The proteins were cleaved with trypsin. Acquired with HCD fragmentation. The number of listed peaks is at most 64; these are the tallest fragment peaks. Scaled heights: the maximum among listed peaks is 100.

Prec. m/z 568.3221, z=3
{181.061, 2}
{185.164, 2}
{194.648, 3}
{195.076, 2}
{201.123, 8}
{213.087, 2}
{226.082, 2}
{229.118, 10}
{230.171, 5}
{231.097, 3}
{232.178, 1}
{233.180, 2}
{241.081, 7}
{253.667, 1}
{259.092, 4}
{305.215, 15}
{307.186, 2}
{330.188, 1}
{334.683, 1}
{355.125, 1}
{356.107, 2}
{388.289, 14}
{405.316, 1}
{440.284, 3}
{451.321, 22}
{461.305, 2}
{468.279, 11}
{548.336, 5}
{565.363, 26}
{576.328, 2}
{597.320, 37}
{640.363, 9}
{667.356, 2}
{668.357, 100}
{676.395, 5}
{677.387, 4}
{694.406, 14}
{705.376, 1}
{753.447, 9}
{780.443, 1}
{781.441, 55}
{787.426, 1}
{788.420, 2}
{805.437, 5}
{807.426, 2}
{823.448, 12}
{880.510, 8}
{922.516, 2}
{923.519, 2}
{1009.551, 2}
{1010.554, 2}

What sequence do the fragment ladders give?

The precursor is at m/z 568.3221, its charge is 3+, and its neutral mass is 1701.944 Da.

Stepping through the y ions from the C-terminus, beginning from water plus a proton (19.018):
y1 451.321: +432.303 = K(+304.21)
y2 565.363: +114.042 = N
y3 694.406: +129.043 = E
y4 823.448: +129.042 = E
y5 922.516: +99.068 = V
Gap between the last y ion and the whole peptide (MH+): 780.44 = residues not identified by this step

In the b series, reading runs from the N-terminus and begins at a proton (1.007):
b1 468.279: +467.272 = Y with the terminal +304.21
b2 597.320: +129.041 = E
b3 668.357: +71.037 = A
b4 781.441: +113.084 = L/I
b5 880.510: +99.069 = V
b6 1009.551: +129.041 = E
From the end of the b ladder to the whole peptide (MH+, less water): 675.39 = residues not identified by this step

Peptide matched to the spectrum: [+304.2071]-YEAIVEENK[+304.2071], computed mass 1701.943 Da. These steps cannot tell L from I.

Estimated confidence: confident, 99%
Ions assigned: 668.357: b3; 781.441: b4; 597.320: b2; 565.363: y2; 451.321: y1; 305.215: cleaved tag; 694.406: y3; 823.448: y4; 468.279: b1; 229.118: VE internal; 640.363: a3; 753.447: a4; 880.510: b5; 201.123: VE-CO internal; 241.081: EE-H2O internal; 548.336: y2-NH3; 805.437: y4-H2O; 676.395: y3-H2O; 259.092: EE internal; 231.097: EE-CO internal; 440.284: a1; 923.519: y5 iso1; 922.516: y5; 1009.551: b6